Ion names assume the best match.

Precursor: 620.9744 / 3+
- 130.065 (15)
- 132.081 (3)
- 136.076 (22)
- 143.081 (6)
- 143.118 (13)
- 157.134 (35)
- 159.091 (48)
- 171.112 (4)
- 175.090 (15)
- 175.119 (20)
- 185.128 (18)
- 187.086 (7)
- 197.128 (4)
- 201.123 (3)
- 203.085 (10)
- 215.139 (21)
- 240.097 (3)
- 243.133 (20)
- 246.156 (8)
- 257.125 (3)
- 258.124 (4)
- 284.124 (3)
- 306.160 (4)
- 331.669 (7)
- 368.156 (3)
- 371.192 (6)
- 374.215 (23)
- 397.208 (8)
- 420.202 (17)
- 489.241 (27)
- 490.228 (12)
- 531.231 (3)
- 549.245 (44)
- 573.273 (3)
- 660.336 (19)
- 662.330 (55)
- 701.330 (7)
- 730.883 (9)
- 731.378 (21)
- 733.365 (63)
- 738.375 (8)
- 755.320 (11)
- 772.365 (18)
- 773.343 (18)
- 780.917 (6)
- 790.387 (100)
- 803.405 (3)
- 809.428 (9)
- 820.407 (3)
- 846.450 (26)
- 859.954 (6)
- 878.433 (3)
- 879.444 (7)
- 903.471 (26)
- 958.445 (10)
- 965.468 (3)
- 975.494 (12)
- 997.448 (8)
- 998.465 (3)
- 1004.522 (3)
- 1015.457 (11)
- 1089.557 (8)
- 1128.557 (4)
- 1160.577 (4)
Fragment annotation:
175.119 → y1
246.156 → y2
374.215 → y3
489.241 → y4
733.365 → y6
790.387 → y7
903.471 → y8
1089.557 → y9
1160.577 → y10
203.085 → b2
573.273 → b5
701.330 → b6
772.365 → b7
958.445 → b8
1128.557 → b10
175.090 → a2
143.118 → internal IG-CO
171.112 → internal IG
215.139 → internal LE-CO
243.133 → internal LE
257.125 → internal QQ
258.124 → internal AW
371.192 → internal LEQ
159.091 → W immonium
Call: AMLEQQAWIGLMDQAR
Certainty: secure
PTMs: none
Calculated monoisotopic mass: 1859.9022 Da
Bond coverage: 11 of 15
Organism: Escherichia coli
Neutral mass: 1859.901 Da
Stretches of unproven order: A1-M2, L3-Q5, L11-M12

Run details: Sample source (organism): Escherichia coli. Sample conditions: strain: K-12; material: cell pellet; medium: M9 minimal medium with glucose. The digest was prepared with trypsin. MS2 spectra: HCD, acquired on Q Exactive Plus.